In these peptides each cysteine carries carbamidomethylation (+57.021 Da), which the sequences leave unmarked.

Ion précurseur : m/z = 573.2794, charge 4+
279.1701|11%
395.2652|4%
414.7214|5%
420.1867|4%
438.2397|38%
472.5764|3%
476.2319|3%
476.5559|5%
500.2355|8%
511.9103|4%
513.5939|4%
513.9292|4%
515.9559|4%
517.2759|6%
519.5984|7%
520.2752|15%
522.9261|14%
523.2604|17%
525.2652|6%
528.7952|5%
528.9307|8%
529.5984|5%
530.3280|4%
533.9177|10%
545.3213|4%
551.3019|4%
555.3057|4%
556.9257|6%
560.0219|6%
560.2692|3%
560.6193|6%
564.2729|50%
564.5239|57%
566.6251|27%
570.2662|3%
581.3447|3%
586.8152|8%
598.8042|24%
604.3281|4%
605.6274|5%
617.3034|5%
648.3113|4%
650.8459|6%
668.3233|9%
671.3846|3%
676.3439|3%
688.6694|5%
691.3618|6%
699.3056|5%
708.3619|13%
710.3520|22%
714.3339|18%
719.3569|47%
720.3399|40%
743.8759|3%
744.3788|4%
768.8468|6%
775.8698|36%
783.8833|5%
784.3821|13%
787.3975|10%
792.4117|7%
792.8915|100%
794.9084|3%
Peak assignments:
b(8)-H2O^2: 420.1867
y(5): 476.2319
b(13)^3: 476.5559
b(14)^3: 500.2355
b(15)^3: 533.9177
y(11)-H2O^2: 551.3019
b(5): 570.2662
y(12)-H2O^2: 586.8152
y(6): 604.3281
b(17)^3: 605.6274
b(19)^3: 648.3113
y(13)-H2O^2: 650.8459
y(7): 691.3618
b(6): 699.3056
y(14)-H2O^2: 708.3619
b(13)^2: 714.3339
b(21)^3: 720.3399
y(15)-H2O^2: 743.8759
y(15)-NH3^2: 744.3788
y(16)-H2O^2: 787.3975
y(8): 792.4117
Peptide: AHVDFESADQAQKATSKAGSEL
Match probability: 90%
Monoisotopic mass: 2289.0873 Da
Error: +0.5 ppm
Matched intensity: 22%
Bond coverage: 9 of 21
Protein match: RRM domain-containing protein (CHLRE_06g275100v5, A0A2K3DNK6)
Taxon: Chlamydomonas reinhardtii
Stretches of unproven order: A1-F5, S7-K13, A18-G19, S20-E21

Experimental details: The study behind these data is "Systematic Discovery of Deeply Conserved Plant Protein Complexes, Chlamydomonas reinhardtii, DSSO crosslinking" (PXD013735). The sample was taken from Chlamydomonas reinhardtii. Sample conditions: run type: fraction series; strain: UTEX 90; material: whole-cell native extract; treatment: DSSO crosslinking (0.5 mM, 1 hour); extract: size exclusion chromatography fraction of native extract; fraction: SEC fraction 6. Digestion protease: chymotrypsin. Instrument: Orbitrap Fusion Lumos; fragmentation: CID.